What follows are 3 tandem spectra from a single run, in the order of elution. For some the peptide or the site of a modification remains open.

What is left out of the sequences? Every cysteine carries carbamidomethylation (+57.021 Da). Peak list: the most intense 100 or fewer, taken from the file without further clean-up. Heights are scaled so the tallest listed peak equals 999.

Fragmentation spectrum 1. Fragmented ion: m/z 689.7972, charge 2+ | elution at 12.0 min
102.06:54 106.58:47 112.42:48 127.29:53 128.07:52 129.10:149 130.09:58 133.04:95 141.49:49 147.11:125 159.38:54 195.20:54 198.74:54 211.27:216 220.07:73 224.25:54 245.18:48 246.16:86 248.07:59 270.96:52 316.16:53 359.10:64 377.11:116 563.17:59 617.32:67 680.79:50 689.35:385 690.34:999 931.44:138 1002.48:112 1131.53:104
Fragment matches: {"147.11": "y1", "617.32": "y5", "931.44": "y8", "1002.48": "y9", "1131.53": "y10", "248.07": "b2", "377.11": "b3", "563.17": "b5", "129.10": "y1-H2O", "130.09": "y1-NH3", "359.10": "b3-H2O", "133.04": "a1", "220.07": "a2", "680.79": "precursor-H2O²⁺", "102.06": "immonium E"}
Matches:
1. CSEADQANEVQK, probability 99%
Protein: Uncharacterized protein LOC116303283 isoform X1 (LOC116303283, A0A6P8IP50); Protein positions: 28-39

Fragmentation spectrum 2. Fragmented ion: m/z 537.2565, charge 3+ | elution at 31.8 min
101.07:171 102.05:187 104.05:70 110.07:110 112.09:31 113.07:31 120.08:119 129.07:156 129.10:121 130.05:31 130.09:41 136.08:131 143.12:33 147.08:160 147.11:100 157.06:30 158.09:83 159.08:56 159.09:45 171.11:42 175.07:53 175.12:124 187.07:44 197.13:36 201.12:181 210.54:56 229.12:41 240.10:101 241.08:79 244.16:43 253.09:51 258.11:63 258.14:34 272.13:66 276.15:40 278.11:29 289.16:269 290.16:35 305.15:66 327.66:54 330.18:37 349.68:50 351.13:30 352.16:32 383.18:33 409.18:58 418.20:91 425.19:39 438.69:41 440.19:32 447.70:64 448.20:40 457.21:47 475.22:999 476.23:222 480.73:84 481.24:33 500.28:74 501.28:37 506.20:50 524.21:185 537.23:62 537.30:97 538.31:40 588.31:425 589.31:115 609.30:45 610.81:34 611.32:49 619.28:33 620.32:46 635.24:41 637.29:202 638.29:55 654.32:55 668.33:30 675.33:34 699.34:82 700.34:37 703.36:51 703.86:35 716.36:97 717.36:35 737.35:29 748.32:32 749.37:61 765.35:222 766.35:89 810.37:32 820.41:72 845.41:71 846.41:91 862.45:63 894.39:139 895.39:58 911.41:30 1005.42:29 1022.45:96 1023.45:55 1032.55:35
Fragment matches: {"175.12": "y1", "289.16": "y3", "418.20": "y4", "475.22": "y5", "588.31": "y6", "716.36": "y7", "845.41": "y8", "409.18": "b4", "524.21": "b5", "637.29": "b6", "765.35": "b7", "383.18": "b7²⁺", "894.39": "b8", "447.70": "b8²⁺", "1022.45": "b9", "158.09": "y1-NH3", "272.13": "y3-NH3", "457.21": "y5-H2O", "699.34": "y7-NH3", "349.68": "y7-H2O²⁺", "506.20": "b5-H2O", "619.28": "b6-H2O", "748.32": "b7-NH3", "438.69": "b8-H2O²⁺", "1005.42": "b9-NH3", "609.30": "a6", "737.35": "a7", "143.12": "LG-CO internal", "159.08": "GE-CO internal", "171.11": "LG internal", "187.07": "GE internal", "201.12": "DL-CO internal", "229.12": "DL internal", "240.10": "QE-H2O internal", "253.09": "HD internal", "258.11": "QE internal", "352.16": "DVH internal", "101.07": "immonium Q", "102.05": "immonium E", "110.07": "immonium H", "112.09": "immonium R-NH3", "290.16": "y3 M+1", "448.20": "b8²⁺ M+1", "476.23": "y5 M+1", "589.31": "y6 M+1", "638.29": "b6 M+1", "700.34": "y7-NH3 M+1", "717.36": "y7 M+1", "766.35": "b7 M+1", "895.39": "b8 M+1", "1023.45": "b9 M+1"}
Matches:
1. GDVHDLQEQLGEGGR, probability 99%
Protein: Myosin heavy chain, striated muscle-like isoform X1 (LOC116299520, A0A6P8IE54); Protein positions: 1497-1511

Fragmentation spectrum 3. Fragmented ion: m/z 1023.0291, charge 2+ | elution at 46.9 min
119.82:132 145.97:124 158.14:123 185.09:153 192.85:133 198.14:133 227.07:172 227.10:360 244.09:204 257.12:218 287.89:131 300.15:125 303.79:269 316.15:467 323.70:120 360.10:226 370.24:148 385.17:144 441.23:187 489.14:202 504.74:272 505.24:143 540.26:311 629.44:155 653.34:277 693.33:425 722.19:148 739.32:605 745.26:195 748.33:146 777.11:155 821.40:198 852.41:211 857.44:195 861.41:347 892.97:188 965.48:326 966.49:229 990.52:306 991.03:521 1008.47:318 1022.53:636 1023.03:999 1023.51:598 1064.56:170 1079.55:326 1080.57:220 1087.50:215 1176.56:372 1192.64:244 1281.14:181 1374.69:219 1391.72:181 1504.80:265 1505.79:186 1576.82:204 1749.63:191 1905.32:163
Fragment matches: {"739.32": "y6", "852.41": "y7", "965.48": "y8", "1064.56": "y9", "1391.72": "y12", "1504.80": "y13", "540.26": "b5", "653.34": "b6", "1079.55": "b10", "1192.64": "b11", "1374.69": "y12-NH3", "990.52": "precursor-CH4SO²⁺", "966.49": "y8 M+1", "991.03": "precursor-CH4SO²⁺ M+1", "1080.57": "b10 M+1", "1505.79": "y13 M+1"}
Matches:
1. IM(+15.99)AHAIQQAVLLGYNEEK as its M+1 isotope, probability 80%
2. IMAH(+15.99)AIQQAVLLGYNEEK as its M+1 isotope, probability 10%
Same sequence; the site is what is uncertain.
Protein: Uncharacterized protein LOC116290938 (LOC116290938, A0A6P8HMQ5); Protein positions: 71-88

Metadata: Species sampled: Actinia fragacea. Experimental condition: extract: SDT buffer protein extract, trypsin digest. Protease used: trypsin. Acquisition details: instrument Q Exactive HF, fragmentation HCD.